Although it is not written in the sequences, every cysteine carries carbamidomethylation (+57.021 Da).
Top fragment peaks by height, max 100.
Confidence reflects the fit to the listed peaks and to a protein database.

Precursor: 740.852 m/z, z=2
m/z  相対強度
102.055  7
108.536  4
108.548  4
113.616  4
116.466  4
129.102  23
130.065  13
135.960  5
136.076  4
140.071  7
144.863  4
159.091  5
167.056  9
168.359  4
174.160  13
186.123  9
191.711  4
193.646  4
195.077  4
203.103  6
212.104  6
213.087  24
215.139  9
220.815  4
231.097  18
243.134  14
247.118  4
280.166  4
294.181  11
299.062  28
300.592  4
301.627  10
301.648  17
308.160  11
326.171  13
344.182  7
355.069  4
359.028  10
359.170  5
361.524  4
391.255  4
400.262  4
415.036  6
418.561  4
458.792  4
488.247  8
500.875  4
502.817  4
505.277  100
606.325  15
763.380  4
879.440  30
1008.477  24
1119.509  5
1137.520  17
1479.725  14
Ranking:
  ETLEESWTPNFK | 99%
Mods: none
Chemical formula: C67H97N15O23
Share of listed intensity explained: 59%
Bonds covered: 7 of 11
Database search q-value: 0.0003
Peak annotations:
505.28 y4+
879.44 y7+
213.09 b2-H2O+
1008.48 y8+
129.10 y1-H2O+
231.10 b2+
1137.52 y9+
606.33 y5+
243.13 int. LE
326.17 b3-H2O+
294.18 y2+
215.14 int. TL
488.25 y4-NH3+
344.18 b3+
102.06 a1+
212.10 int. PN
203.10 a2+
1119.51 y9-H2O+
359.17 int. PNF
159.09 imm(W)

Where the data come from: In terms of species, the sample is from Xenopus laevis. Recorded for this sample: material: calvaria bone (frontoparietal); time: stage NF60 (metamorphic tadpole). Digestion enzyme: trypsin. Spectra from Q Exactive HF-X. Note that fragments of known charge are reported as if singly charged.